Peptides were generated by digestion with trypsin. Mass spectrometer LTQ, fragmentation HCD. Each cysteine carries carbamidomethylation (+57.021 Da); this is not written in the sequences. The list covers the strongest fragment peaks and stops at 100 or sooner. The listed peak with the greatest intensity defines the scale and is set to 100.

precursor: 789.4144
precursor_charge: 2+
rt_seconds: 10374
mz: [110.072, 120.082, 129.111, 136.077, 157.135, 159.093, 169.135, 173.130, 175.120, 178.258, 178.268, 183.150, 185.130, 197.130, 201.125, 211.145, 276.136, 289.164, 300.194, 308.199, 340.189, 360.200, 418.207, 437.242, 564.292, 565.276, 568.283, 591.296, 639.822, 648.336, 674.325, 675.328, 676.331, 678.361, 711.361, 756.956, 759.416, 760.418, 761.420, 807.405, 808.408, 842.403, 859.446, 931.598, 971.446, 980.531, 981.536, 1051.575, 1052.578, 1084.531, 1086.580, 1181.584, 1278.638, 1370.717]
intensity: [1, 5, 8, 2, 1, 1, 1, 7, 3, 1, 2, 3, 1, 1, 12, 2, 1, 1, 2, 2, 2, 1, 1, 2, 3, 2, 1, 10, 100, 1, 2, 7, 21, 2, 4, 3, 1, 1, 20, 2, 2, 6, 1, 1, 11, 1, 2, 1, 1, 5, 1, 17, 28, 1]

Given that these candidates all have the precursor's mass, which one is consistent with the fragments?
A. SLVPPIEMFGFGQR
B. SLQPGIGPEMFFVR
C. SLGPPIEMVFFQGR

A - SLVPPIEMFGFGQR.

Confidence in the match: near certain
Fragment ions: 120.08 = imm(F), 169.14 = internal VP-CO, 173.13 = a2+, 175.12 = y1+, 183.15 = internal PI-CO, 197.13 = internal VP, 201.13 = b2+, 211.15 = internal PI, 300.19 = b3+, 308.20 = internal PPI, 340.19 = internal PIE, 360.20 = y3+, 437.24 = internal PPIE, 564.29 = y5+, 568.28 = internal PPIEM, 591.30 = y10++, 639.82 = y11++, 711.36 = y6+, 842.40 = y7+, 971.45 = y8+, 1084.53 = y9+, 1181.58 = y10+, 1278.64 = y11+